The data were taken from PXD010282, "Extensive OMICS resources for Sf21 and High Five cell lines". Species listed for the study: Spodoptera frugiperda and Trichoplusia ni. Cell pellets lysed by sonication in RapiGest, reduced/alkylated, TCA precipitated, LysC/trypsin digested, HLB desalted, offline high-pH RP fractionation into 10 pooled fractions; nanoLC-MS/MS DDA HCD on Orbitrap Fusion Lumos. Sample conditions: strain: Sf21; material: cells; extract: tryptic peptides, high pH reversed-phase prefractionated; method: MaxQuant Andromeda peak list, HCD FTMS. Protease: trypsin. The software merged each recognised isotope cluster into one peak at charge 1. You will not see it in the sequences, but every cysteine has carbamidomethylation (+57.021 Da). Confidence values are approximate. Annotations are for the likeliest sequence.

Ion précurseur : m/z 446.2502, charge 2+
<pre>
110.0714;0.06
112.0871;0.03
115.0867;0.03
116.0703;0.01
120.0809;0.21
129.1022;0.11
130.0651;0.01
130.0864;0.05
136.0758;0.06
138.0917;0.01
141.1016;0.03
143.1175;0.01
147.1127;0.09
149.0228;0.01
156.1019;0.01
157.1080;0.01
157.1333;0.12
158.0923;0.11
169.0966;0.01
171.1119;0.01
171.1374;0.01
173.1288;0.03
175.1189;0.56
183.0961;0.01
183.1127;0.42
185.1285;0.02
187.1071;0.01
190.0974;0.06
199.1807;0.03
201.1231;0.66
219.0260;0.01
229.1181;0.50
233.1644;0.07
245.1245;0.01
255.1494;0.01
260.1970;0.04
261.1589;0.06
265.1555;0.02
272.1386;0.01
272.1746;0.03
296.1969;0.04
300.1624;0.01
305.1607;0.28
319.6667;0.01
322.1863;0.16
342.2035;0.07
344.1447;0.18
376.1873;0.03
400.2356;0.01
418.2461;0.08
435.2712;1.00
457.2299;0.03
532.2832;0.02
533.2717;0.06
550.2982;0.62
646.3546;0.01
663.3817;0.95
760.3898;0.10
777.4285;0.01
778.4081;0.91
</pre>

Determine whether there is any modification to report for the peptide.
The answer is no.

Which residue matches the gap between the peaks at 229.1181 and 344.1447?
For a gap of 115.0266, the match is aspartate (D), with residue mass 115.0269.

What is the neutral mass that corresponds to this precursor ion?
890.486 Da. Working: subtract the proton mass 1.00728 from the m/z, then multiply by 2.

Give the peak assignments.
imm(R-NH3) = 112.09, imm(F) = 120.08, y1-H2O = 157.11, y1-NH3 = 158.09, y1 = 175.12, a2 = 201.12, b2 = 229.12, internal LF-CO = 233.16, internal LF = 261.16, y2-NH3 = 305.16, y2 = 322.19, internal DLL = 342.20, b3 = 344.14, y3-NH3 = 418.25, y3 = 435.27, b4 = 457.23, y5-NH3 = 646.35, y5 = 663.38, y6 = 778.41

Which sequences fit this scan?
1. LDDLLFR	98%

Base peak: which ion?
The annotation at m/z 435.2712 is y3, which stands for the last 3 residues (LFR), charge 1+.